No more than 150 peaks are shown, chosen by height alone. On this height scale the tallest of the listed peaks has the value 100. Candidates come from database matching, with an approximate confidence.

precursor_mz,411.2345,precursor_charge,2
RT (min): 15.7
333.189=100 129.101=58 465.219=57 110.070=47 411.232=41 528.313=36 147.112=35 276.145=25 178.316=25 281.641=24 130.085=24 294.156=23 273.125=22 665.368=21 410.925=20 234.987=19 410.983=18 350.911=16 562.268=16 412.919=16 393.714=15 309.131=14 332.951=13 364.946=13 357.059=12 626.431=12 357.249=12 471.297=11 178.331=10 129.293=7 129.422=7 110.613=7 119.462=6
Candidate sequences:
* GVHGNPLK (99%)
Mods: none | Monoisotopic mass: 820.4555 Da | Intensity explained: 72% | Backbone bonds with an ion: 6 of 7 | Cleavage: one end was not made by the enzyme | Residues the ladder does not order: G1-V2
What each peak is: 147.112 y(1), 357.249 y(3), 471.297 y(4), 528.313 y(5), 665.368 y(6), 333.189 y(6)²⁺, 294.156 b(3), 465.219 b(5), 562.268 b(6), 281.641 b(6)²⁺, 130.085 y(1)-NH3, 276.145 b(3)-H2O, 273.125 b(6)-NH3²⁺, 129.101 a(2), 411.232 precursor²⁺, 309.131 internal HGN, 110.070 immonium H

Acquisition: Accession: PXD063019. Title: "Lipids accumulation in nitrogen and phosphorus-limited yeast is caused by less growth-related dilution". Organisms in this study: Yarrowia lipolytica and Rhodotorula toruloides. Sample details: strain: IFO0880; material: cells; method: label-free data-dependent acquisition, Orbitrap Fusion Lumos. Peptides were generated by digestion with trypsin. MS/MS fragmentation: HCD.